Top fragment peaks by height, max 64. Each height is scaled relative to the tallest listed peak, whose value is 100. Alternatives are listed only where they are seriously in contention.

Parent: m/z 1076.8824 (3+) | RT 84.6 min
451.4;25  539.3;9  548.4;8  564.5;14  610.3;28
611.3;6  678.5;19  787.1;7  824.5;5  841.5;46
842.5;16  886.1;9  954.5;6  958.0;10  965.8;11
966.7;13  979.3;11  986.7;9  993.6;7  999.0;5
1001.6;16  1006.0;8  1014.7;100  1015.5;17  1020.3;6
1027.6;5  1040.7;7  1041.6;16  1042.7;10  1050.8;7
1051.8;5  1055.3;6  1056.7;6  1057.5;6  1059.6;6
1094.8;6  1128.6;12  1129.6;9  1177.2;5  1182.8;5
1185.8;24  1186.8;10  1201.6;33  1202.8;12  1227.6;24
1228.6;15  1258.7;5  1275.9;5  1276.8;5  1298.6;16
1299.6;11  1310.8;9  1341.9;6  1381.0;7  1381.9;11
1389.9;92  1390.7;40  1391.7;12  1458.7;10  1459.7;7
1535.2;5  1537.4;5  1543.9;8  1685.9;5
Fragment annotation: 451.4 = y1+ +K[+304.2071]; 564.5 = y2+ +L; 678.5 = y3+ +N; 841.5 = y4+ +Y; 954.5 = y5+ +I; 1041.6 = y6+ +S; 1201.6 = y7+ +C[+57.0215]; 1543.9 = y10+ +DNI; 886.1 = y13++ +GGL; 1001.6 = y15++ +AC[+57.0215]; 539.3 = b2+ +[+304.2071]-AY; 610.3 = b3+ +A; 1128.6 = b8+; 1227.6 = b9+ +V; 1298.6 = b10+ +A; 1458.7 = b11+ +C[+57.0215]; 787.1 = b13++ +GG; 1685.9 = b14+ +L; 958.0 = b16++ +DN; 1014.7 = b17++ +I; 1094.8 = b18++ +C[+57.0215]; 1389.9 = b23++; 824.5 = y4-NH3+; 1185.8 = b20-H2O++; 611.3 = b3+ 13C; 842.5 = y4+ 13C; 1042.7 = y6+ 13C; 1129.6 = b8+ 13C; 1202.8 = y7+ 13C; 1228.6 = b9+ 13C; 1299.6 = b10+ 13C; 1459.7 = b11+ 13C
Proposed sequence: [+304.2071]-AYAPSGNYVAC[+57.0215]GGLDNIC[+57.0215]SIYNLK[+304.2071] [firm]
Modifications: a TMTpro tag on the N-terminus, carbamidomethylation on C11, carbamidomethylation on C18 and a TMTpro tag on K24
Elemental formula: C130[13C]14H224N32[15N]4O43S2
Monoisotopic mass: 3227.6241 Da
Precursor mass error: +0.4 ppm
Intensity explained: 69%
Backbone bonds with an ion: 16 of 23
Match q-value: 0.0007
Observed mass: 3227.625 Da

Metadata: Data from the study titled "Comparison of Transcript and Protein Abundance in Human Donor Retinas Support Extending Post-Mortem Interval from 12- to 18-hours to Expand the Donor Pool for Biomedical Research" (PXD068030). Organism of origin: Homo sapiens. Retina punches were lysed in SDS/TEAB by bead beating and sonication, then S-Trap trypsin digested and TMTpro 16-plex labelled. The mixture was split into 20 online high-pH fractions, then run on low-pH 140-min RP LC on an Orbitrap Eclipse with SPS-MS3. Conditions of this sample: material: retina (macular punch inferior to fovea); mixed in multiplex: post-mortem interval 12 h and 18 h, 7 donors; fraction: high pH fraction 32% acetonitrile. Protease for the digest: trypsin. The instrument in this experiment was Orbitrap Eclipse; ions were fragmented by CID. The fragment scans are low resolution (about ±0.5 m/z).